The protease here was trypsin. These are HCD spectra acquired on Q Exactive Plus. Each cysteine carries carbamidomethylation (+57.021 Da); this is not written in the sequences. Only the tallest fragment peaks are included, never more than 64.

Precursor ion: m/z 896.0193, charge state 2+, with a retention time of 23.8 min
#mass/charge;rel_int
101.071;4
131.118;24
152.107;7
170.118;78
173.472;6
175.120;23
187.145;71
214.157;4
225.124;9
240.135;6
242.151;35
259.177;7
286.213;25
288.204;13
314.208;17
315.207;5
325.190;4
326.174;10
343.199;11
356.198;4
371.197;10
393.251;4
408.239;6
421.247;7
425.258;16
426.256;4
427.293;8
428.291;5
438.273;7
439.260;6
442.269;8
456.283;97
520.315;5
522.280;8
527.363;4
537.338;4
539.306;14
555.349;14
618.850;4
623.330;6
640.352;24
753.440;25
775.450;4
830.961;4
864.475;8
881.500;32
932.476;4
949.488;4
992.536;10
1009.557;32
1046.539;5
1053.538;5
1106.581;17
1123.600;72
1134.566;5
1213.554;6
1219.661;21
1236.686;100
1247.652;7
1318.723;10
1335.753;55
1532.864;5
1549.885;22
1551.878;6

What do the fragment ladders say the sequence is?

Precursor neutral mass is 1790.024 Da (m/z 896.0193, charge state 2+).

y series from the C-terminal end, starting value H2O + H+ (19.018):
y1 175.120: +156.102 = R
y2 288.204: +113.084 = L/I
y4 539.306: +251.102 = maybe H + N; order not shown
y5 640.352: +101.046 = T
y6 753.440: +113.088 = L/I
y7 881.500: +128.060 = Q
y8 1009.557: +128.057 = Q
y9 1123.600: +114.043 = N
y10 1236.686: +113.086 = L/I
y11 1335.753: +99.067 = V
y? 1549.885: +214.132 = maybe L/I + T; order not shown
MH+ minus the last y ion: 241.15 = maybe L/I + Q; order not shown

Starting from a proton (1.007), the b series reads from the N-terminus:
b2 242.151: +241.144 = maybe L/I + Q; order not shown
b? 456.283: +214.132 = maybe L/I + T; order not shown
b? 555.349: +99.066 = V

Putting the steps together: <241.144><214.132>VLNQQLT<251.102>LR. This is not a full sequence. L = Leu or Ile.

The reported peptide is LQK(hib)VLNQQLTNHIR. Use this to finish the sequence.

LQ accounts for the 241.144 gap (calc. 241.143).
K(hib) accounts for the 214.132 gap (calc. 214.132).
NH accounts for the 251.102 gap (calc. 251.102).
Total: 1790.016 Da calculated, 1790.024 Da from the precursor.

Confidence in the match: 0.90
Annotation: 1236.686 is y10, 456.283 is b3, 1123.600 is y9, 1335.753 is y11, 242.151 is b2, 1009.557 is y8, 881.500 is y7, 753.440 is y6, 286.213 is internal-K(hib)V-CO, 640.352 is y5, 175.120 is y1, 1549.885 is y12, 1219.661 is y10-NH3, 314.208 is internal-K(hib)V, 1106.581 is y9-NH3, 555.349 is b4, 539.306 is y4, 288.204 is y2, 343.199 is internal-QK(hib), 992.536 is y8-NH3, 1318.723 is y11-NH3, 225.124 is b2-NH3, 427.293 is internal-K(hib)VL, 522.280 is y4-NH3, 442.269 is internal-QK(hib)V, 864.475 is y7-NH3, 438.273 is b3-H2O, 623.330 is y5-NH3, 408.239 is y3-NH3, 439.260 is b3-NH3, 1532.864 is y12-NH3, 428.291 is a3, 214.157 is a2, 830.961 is y13-NH3++, 101.071 is Q immonium, 775.450 is y12++, 618.850 is y10++, 537.338 is b4-H2O